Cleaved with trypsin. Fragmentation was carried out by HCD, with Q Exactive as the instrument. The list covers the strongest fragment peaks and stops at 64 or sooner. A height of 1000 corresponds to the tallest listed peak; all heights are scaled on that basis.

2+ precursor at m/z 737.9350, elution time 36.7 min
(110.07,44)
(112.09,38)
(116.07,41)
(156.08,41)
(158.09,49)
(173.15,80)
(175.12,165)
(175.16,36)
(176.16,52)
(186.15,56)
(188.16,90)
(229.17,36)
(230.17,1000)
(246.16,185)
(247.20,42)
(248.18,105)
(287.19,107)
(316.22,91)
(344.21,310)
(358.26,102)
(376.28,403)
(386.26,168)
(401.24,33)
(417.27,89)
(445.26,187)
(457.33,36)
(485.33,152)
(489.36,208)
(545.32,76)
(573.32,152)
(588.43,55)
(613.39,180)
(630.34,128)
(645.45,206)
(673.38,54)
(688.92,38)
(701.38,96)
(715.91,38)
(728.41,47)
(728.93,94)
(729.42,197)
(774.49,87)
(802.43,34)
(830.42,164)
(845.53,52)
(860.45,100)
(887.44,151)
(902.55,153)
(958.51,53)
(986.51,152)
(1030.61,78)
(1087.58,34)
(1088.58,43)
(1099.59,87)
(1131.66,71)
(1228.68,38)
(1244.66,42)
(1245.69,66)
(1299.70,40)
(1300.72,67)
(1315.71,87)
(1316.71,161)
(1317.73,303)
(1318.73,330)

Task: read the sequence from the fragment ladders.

The 2+ precursor ion, m/z 737.9350, has neutral mass 1473.855 Da.

Stepping through the y ions from the C-terminus, beginning from water plus a proton (19.018):
y1 376.28: +357.26 = K(+229.16)
y2 489.36: +113.08 = L/I
y3 588.43: +99.07 = V
y4 645.45: +57.02 = G
y5 774.49: +129.04 = E
y6 845.53: +71.04 = A
y7 902.55: +57.02 = G
y8 1030.61: +128.06 = Q
y9 1131.66: +101.05 = T
MH+ - last y ion: 343.20 = N with the terminal +229.16

Reading the b ions from the N-terminus, with a proton (1.007) as the start:
b1 344.21: +343.20 = N with the terminal +229.16
b2 445.26: +101.05 = T
b3 573.32: +128.06 = Q
b4 630.34: +57.02 = G
b5 701.38: +71.04 = A
b6 830.42: +129.04 = E
b7 887.44: +57.02 = G
b8 986.51: +99.07 = V
b9 1099.59: +113.08 = L/I
Delta mass, final b ion to full peptide (MH+ minus water): 357.26 = K(+229.16)

Sequence matched: [TMT6plex]-NTQGAEGVLK[TMT6plex] (theoretical mass 1473.856 Da). Caveat: nothing in these steps tells L from I.

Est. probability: 0.99
Assigned peaks: 376.28: y1 +K[TMT6plex]; 489.36: y2 +L; 588.43: y3 +V; 645.45: y4 +G; 774.49: y5 +E; 845.53: y6 +A; 902.55: y7 +G; 1030.61: y8 +Q; 1131.66: y9 +T; 344.21: b1 +[TMT6plex]-N; 445.26: b2 +T; 573.32: b3 +Q; 630.34: b4 +G; 701.38: b5 +A; 830.42: b6 +E; 887.44: b7 +G; 986.51: b8 +V; 1099.59: b9 +L; 358.26: y1-H2O; 316.22: a1; 417.27: a2; 545.32: a3; 673.38: a5; 802.43: a6; 958.51: a8; 728.93: prec-H2O 2+; 729.42: prec-NH3 2+; 230.17: whole tag